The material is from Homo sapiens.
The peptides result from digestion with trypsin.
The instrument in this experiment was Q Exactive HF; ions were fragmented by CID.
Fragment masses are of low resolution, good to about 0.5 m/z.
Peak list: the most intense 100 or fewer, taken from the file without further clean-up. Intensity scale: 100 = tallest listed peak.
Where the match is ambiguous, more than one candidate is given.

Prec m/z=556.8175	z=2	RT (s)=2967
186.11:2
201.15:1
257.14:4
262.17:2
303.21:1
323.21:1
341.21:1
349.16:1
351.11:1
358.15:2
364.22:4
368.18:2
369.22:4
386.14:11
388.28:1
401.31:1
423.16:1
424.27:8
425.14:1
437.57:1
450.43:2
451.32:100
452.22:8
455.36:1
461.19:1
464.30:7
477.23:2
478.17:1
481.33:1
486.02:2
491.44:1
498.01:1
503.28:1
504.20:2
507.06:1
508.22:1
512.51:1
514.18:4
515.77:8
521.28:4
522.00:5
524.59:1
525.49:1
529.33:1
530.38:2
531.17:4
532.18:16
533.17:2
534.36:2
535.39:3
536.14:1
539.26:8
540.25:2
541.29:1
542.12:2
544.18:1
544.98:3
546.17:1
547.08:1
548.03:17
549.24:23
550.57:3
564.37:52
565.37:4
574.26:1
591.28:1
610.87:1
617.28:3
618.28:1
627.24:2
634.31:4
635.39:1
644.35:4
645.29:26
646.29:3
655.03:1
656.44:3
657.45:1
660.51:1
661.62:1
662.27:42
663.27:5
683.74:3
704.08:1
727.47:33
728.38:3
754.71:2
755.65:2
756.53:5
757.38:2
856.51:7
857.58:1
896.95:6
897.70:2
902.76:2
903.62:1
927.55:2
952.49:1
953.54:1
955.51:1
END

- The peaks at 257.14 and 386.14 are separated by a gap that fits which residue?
  Between the peaks lies a gap of 129.00, matching glutamate (E), for which the residue mass is 129.04.

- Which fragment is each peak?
  451.32 is y1 +K(+304.21); 564.37 is y2 +I; 727.47 is y3 +Y; 856.51 is y4 +E; 927.55 is y5 +A; 464.30 is y5^2+; 257.14 is b3 +ANA; 386.14 is b4 +E; 549.24 is b5 +Y; 662.27 is b6 +I; 368.18 is b4-H2O; 369.22 is b4-NH3; 531.17 is b5-H2O; 532.18 is b5-NH3; 644.35 is b6-H2O; 645.29 is b6-NH3; 634.31 is a6; 548.03 is precursor-H2O^2+; 452.22 is y1 M+1; 533.17 is b5-NH3 M+1; 565.37 is y2 M+1; 646.29 is b6-NH3 M+1; 663.27 is b6 M+1; 728.38 is y3 M+1; 857.58 is y4 M+1

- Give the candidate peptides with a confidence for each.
  - ANAEYIK(+304.21) [99%]

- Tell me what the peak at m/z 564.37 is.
  You are looking at y2 at m/z 564.37, which corresponds to the last 2 residues (IK), charge 1+.

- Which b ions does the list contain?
  b3, b4, b5 and b6.

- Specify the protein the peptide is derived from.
  Acetyl-CoA carboxylase 1 (ACACA, Q13085), residues 164 to 170 (shared; other genes: 1).